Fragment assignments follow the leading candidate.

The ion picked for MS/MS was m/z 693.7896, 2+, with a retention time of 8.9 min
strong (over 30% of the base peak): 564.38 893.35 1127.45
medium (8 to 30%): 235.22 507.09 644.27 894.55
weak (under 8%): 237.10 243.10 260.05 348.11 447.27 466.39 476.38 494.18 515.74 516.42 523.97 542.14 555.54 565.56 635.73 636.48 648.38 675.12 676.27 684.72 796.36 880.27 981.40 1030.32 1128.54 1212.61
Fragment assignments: {"y4": 507.09, "y5": 636.48, "y6": 796.36, "y7": 893.35, "y7^2+": 447.27, "y8": 1030.32, "y8^2+": 515.74, "y9": 1127.45, "y9^2+": 564.38, "y10^2+": 644.27, "b2": 260.05, "b4": 494.18, "b7": 880.27, "b8": 981.40, "a4": 466.39, "prec-18^2+": 684.72, "y9 M+1": 1128.54}
Candidate sequences:
- VC(cam)PHPC(cam)ETAC(cam)R (firm, 99%)
Modified residues: carbamidomethylation on C2, carbamidomethylation on C6 and carbamidomethylation on C10
Formula: C54H87N19O18S3
Calculated monoisotopic mass: 1385.5639 Da
Error: +0.6 ppm
Share of listed intensity explained: 81%
Bonds covered: 8 of 10
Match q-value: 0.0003
Precursor neutral mass: 1385.565 Da
Order not fixed by the main ion series: A9-R11

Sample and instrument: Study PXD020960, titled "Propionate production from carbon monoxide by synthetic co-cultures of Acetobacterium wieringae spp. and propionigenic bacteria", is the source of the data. The study covers Acetobacterium wieringae and Anaerotignum neopropionicum DSM 3847. The sample: strain: Acetobacterium wieringae strain JM + Anaerotignum neopropionicum DSM 3847; material: cell pellet; treatment: carbon monoxide with 20 mM acetate; medium: basal medium with 1 mM formate, 0.1 g/L yeast extract, 20 mM acetate, CO/N2/CO2 (50:30:20) headspace; time: day 4; extract: SDS lysate, in-gel trypsin digest; fraction: gel slice 1. Cleaved with trypsin. Which instrument and fragmentation? LTQ Orbitrap and CID. Fragment masses are of low resolution, good to about 0.5 m/z.